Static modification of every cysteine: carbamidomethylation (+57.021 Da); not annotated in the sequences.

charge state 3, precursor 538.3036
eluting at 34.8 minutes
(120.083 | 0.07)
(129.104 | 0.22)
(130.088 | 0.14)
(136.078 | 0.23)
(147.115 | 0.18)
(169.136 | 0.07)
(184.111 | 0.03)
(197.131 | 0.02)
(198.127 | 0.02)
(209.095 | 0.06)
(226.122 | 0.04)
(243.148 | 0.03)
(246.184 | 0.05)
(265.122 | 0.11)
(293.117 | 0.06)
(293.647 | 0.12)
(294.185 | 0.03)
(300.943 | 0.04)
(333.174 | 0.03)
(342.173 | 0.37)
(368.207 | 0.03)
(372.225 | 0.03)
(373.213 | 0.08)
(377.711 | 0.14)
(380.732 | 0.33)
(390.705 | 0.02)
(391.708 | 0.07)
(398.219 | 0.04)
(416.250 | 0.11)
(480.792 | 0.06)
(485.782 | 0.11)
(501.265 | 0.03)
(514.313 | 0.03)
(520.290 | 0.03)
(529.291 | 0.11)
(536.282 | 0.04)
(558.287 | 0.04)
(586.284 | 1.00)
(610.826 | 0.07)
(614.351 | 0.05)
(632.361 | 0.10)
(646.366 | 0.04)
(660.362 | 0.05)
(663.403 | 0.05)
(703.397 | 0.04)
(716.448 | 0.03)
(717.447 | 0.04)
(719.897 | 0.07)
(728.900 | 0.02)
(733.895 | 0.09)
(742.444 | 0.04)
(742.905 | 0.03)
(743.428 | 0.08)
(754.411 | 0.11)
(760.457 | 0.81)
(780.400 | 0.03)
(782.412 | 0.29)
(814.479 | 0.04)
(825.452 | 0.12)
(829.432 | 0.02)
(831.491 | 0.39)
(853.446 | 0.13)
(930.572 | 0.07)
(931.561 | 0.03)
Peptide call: RPGSMGPVAPNRVFK
Confidence: 99%
Not ruled out: n/a
Elemental formula: C71H117N23O18S
Precursor error: +13.8 ppm
Intensity explained: 74%
Cleavages seen: 10 of 14
Stretches of unproven order: P2-S4, M5-G6, N11-R12
What each peak is:
120.083	Imm-F
129.104	y1-H2O
130.088	y1-NH3
147.115	y1
197.131	y3++
293.647	b6++
294.185	y2
342.173	b7++
368.207	internal-PNR
380.732	y6++
391.708	b8++
398.219	b4
416.250	y7++
514.313	y9++
558.287	a6
586.284	b6
610.826	b12++
614.351	internal-PNRVF
660.362	b13++
663.403	y5
719.897	y14-H2O++
728.900	y14++
733.895	b14++
743.428	y6-NH3
754.411	a8
760.457	y6
782.412	b8
825.452	a9
831.491	y7
853.446	b9
930.572	y8

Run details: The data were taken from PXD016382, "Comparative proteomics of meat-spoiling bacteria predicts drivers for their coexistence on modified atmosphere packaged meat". Recorded for this sample: material: bacterial cells; medium: meat simulation medium; time: exponential growth phase. Peptides were generated by digestion with trypsin. Fragmentation was carried out by HCD, with Q Exactive HF-X as the instrument.